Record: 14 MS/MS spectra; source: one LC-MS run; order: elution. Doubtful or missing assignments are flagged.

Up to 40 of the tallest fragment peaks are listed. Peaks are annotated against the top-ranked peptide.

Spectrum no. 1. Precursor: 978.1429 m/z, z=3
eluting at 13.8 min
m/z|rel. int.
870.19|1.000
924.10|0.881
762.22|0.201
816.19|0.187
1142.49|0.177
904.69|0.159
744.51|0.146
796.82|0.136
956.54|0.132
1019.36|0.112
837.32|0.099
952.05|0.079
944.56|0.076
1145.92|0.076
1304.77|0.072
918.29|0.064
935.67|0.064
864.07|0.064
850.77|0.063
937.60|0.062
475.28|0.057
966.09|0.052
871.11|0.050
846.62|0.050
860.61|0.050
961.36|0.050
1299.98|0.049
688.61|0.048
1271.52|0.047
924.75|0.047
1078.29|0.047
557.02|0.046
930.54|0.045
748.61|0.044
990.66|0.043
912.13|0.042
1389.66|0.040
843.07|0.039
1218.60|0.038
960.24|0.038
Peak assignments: nothing assigned
Candidate: no reliable match

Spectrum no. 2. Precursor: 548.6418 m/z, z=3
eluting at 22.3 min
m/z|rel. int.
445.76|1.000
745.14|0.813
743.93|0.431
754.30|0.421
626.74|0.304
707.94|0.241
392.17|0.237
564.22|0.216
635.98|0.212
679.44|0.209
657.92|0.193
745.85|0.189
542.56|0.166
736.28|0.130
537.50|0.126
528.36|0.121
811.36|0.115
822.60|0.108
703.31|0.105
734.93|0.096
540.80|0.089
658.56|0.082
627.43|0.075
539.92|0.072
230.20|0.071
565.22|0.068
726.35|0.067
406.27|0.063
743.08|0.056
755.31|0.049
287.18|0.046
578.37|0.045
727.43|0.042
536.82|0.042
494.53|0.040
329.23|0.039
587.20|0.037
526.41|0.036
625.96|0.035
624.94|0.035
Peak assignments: nothing assigned
Candidate: unknown

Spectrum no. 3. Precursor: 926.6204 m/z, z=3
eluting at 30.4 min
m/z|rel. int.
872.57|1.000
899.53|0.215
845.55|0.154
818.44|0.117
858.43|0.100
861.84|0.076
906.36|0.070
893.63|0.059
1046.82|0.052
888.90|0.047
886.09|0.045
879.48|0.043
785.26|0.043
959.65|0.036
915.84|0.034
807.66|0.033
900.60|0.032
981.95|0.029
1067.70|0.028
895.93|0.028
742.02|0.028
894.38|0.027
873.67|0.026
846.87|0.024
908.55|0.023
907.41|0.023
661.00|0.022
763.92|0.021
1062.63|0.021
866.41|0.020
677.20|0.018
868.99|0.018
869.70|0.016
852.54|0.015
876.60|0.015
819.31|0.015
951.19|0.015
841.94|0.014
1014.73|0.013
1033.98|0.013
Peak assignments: nothing assigned
Candidate: unassigned

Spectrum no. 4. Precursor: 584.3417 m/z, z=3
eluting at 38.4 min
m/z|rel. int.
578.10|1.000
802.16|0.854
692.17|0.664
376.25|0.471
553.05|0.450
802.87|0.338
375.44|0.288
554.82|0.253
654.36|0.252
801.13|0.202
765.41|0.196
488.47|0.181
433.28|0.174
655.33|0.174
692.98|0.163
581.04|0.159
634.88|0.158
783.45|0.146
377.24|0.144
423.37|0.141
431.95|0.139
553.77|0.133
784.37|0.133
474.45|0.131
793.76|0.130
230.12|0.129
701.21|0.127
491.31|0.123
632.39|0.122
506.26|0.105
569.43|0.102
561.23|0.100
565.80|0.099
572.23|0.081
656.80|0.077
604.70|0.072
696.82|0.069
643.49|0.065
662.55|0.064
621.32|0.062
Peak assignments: y1 376.25, y3^2 431.95, y7^2 696.82, y1+i 377.24
Candidate: [+229.1629]-EMNEREK[+229.1629]K[+229.1629] (possible, 50%) / [+229.1629]-YLRGNRNSQGK[+229.1629] (unlikely, 5%)
More than one sequence is compatible with the scan.

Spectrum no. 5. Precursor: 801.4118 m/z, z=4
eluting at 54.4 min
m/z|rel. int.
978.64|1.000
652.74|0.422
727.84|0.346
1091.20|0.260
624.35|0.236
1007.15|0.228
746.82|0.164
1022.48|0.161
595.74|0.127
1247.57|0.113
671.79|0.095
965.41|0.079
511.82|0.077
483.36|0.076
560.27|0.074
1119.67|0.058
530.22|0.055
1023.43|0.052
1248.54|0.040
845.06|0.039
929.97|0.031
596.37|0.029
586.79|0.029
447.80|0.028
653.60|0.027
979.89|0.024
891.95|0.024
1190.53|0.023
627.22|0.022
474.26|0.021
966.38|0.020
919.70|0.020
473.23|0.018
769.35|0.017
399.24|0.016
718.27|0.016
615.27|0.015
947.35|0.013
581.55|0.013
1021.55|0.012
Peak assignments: nothing assigned
Candidate: no reliable match

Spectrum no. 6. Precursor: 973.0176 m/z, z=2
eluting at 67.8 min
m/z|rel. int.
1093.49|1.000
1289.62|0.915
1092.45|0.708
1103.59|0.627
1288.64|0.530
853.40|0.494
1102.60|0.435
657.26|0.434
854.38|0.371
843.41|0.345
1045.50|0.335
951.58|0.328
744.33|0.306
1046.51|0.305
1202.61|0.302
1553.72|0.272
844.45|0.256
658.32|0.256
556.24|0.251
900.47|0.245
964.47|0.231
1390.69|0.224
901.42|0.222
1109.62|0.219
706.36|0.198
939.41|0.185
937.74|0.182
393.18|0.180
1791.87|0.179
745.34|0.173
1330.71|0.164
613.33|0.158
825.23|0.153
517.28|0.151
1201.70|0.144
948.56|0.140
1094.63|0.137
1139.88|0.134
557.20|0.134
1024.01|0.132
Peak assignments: y5 706.36, y8 1092.45, y10 1288.64, b1 393.18, b2 556.24, b3 657.26, b5 853.40
Candidate: [+229.1629]-YYTPVPC[+57.0215]ESATAK[+229.1629] (unlikely, 35%)

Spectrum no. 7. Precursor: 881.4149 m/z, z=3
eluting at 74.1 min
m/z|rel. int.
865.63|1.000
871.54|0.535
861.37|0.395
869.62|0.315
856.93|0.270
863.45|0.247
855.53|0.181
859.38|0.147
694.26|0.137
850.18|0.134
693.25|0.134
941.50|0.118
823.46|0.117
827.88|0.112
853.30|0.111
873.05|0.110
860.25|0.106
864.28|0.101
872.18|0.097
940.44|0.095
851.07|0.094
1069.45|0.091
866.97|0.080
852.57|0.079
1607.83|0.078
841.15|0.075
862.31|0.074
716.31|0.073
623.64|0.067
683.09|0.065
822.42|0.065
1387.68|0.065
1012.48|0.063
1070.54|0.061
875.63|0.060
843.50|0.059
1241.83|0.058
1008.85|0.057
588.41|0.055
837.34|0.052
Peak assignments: nothing assigned
Candidate: not identified

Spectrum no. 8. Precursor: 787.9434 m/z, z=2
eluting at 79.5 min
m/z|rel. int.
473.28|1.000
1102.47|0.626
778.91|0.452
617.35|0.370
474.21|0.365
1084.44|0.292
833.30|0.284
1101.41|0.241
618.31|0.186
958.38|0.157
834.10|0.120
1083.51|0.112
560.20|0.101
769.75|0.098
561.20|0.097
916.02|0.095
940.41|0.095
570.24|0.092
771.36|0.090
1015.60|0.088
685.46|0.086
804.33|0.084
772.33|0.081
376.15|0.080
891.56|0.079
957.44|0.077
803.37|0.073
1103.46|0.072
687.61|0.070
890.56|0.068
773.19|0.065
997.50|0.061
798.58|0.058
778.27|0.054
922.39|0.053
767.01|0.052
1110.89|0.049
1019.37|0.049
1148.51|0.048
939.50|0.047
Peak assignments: y1 376.15, y3 570.24, y4 685.46, y5 772.33, y7 1015.60, y8 1102.47, b2 473.28, b3 560.20, b5 803.37, b6 890.56, y7-18 997.50, y8-18 1084.44, parent-18^2 778.91, b2+i 474.21, y8+i 1103.46
Candidate: [+229.1629]-SRSRSSDHGK[+229.1629] (unlikely, 35%)

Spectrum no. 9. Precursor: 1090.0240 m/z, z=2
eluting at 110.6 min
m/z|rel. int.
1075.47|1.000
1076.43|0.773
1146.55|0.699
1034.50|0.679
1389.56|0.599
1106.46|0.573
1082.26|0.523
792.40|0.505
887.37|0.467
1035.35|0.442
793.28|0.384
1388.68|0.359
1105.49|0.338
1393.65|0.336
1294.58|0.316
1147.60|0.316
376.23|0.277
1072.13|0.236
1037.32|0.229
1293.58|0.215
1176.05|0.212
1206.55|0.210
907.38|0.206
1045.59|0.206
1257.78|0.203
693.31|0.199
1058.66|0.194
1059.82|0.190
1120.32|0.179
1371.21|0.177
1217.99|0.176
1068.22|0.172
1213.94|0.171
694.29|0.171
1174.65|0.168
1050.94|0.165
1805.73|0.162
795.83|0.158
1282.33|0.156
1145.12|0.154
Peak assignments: nothing assigned
Candidate: none found

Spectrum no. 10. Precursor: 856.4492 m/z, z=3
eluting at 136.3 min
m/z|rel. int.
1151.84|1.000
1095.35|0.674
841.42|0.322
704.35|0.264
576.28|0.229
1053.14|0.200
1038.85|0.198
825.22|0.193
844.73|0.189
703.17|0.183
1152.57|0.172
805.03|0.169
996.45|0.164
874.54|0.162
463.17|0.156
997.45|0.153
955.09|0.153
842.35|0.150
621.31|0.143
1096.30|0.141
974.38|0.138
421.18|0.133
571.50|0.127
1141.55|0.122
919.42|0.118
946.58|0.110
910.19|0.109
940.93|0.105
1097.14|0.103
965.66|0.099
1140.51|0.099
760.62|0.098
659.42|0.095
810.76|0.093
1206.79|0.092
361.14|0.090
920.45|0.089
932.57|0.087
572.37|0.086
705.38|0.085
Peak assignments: nothing assigned
Candidate: unknown

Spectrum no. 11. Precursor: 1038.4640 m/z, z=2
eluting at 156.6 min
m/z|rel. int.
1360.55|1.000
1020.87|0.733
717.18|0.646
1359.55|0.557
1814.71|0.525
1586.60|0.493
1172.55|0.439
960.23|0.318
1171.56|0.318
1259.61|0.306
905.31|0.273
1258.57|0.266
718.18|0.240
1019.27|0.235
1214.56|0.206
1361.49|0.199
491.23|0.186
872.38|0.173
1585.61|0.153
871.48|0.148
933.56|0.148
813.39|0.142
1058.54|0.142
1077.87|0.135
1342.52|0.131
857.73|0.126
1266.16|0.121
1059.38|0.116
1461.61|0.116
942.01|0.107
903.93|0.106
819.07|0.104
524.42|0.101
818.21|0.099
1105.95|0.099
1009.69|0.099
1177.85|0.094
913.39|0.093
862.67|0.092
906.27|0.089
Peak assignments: nothing assigned
Candidate: not identified

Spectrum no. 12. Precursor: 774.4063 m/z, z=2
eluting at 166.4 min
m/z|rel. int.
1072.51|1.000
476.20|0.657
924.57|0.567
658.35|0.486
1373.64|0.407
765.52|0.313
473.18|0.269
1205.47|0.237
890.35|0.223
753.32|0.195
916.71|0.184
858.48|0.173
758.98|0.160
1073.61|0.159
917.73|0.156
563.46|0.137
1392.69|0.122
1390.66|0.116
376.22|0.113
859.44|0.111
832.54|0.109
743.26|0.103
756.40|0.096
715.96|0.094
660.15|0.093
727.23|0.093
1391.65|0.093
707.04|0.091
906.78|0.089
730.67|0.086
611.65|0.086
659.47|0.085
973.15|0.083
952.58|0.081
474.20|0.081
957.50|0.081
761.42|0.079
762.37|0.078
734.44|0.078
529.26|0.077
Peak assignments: y3 476.20, y6 890.35, y9 1205.47, b3 529.26, b4 658.35, b6 957.50, b7 1072.51, b9 1373.64, b5-18 753.32, parent-18^2 765.52, b4+i 659.47, b7+i 1073.61
Candidate: [+229.1629]-LSVEIWDWDR (likely, 80%)

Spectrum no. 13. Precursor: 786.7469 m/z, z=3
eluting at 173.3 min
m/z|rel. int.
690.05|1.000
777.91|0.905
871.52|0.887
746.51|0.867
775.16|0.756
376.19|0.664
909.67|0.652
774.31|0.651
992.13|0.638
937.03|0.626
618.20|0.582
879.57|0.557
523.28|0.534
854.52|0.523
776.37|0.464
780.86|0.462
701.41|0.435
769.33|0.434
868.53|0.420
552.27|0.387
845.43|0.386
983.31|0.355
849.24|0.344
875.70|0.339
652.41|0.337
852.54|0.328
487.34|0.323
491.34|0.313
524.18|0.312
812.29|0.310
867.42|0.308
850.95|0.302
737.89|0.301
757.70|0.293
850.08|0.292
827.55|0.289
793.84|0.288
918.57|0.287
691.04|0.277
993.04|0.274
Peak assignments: nothing assigned
Candidate: not identified

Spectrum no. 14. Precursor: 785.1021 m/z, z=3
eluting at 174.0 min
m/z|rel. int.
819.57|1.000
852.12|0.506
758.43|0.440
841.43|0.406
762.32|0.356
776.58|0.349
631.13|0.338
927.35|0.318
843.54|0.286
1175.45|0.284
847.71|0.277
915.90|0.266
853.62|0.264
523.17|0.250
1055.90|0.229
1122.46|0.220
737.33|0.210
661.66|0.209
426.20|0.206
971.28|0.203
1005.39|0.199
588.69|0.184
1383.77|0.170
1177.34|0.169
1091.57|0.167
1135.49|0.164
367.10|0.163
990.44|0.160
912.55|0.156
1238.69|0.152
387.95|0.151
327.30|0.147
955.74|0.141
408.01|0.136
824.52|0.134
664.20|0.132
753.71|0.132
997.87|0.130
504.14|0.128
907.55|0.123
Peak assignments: nothing assigned
Candidate: none found

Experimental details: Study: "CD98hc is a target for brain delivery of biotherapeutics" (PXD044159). organism=Homo sapiens. Brain capillaries lysed in DDM buffer, sonicated, reduced/alkylated, TCA-precipitated, LysC/trypsin digested, TMT 10-plex labelled, pooled, high-pH reversed-phase fractionated into 8 fractions; LC-MS2/MS3 on Orbitrap Fusion. Peptides were produced with trypsin as the protease. MS instrument: Orbitrap Fusion | fragmentation: CID. Fragment tolerance: 0.5 m/z.